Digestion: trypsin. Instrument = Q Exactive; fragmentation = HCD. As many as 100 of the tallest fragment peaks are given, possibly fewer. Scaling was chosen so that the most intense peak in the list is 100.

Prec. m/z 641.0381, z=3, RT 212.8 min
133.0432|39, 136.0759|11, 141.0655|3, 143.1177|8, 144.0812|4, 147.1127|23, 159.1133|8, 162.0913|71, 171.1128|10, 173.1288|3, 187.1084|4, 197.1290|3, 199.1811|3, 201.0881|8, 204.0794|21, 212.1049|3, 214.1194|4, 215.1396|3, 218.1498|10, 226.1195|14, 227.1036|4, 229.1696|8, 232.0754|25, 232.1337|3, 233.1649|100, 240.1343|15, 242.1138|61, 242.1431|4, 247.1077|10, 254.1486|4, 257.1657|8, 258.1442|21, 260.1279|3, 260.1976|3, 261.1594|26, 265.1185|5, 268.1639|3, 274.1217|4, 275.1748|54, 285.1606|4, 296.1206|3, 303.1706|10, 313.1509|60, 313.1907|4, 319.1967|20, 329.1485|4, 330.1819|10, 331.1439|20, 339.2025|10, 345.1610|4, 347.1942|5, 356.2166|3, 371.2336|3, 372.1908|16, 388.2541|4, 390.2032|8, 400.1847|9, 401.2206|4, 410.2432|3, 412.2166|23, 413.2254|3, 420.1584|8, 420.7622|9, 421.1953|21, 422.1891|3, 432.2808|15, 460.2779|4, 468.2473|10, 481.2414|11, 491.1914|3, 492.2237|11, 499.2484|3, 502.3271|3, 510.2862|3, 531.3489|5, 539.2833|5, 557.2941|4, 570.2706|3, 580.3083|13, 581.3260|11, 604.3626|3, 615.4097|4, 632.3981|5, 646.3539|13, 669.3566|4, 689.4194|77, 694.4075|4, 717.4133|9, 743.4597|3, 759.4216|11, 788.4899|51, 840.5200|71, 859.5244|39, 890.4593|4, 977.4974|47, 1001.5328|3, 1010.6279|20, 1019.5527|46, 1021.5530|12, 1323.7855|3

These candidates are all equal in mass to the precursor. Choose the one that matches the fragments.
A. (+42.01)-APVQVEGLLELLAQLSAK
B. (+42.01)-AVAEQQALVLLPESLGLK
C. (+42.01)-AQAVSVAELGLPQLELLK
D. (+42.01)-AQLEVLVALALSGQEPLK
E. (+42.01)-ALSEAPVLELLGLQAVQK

The answer is C. Series b and y, matched ions: 2 for A, 3 for B, 14 for C, 3 for D and 2 for E.

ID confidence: 0.99
Matched peaks: 840.5200 [y7] | 242.1138 [b2] | 313.1509 [b3] | 147.1127 [y1] | 412.2166 [b4] | 258.1442 [int AVS] | 1010.6279 [y9] | 240.1343 [int AVS-H2O] | 580.3083 [b6-H2O] | 481.2414 [b5-H2O] | 581.3260 [int PQLEL] | 468.2473 [int PQLE] | 339.2025 [int LPQ] | 420.7622 [y7^2] | 669.3566 [b7] | 214.1194 [a2] | 615.4097 [y5] | 285.1606 [a3] | 260.1976 [y2] | 743.4597 [y6] | 499.2484 [b5] | 1323.7855 [y12] | 268.1639 [int GLP] | 502.3271 [y4] | 356.2166 [int LEL] | 296.1206 [b3-NH3]
Likely co-fragmented peptide: FLC(+57.02)AVGTVLTAK, 2+, precursor 640.36. Ions: 218.1498 [y2] | 261.1594 [b2] | 319.1967 [y3] | 432.2808 [y4] | 531.3489 [y5] | 632.3981 [y6] | 689.4194 [y7] | 788.4899 [y8] | 859.5244 [y9] | 1019.5527 [y10]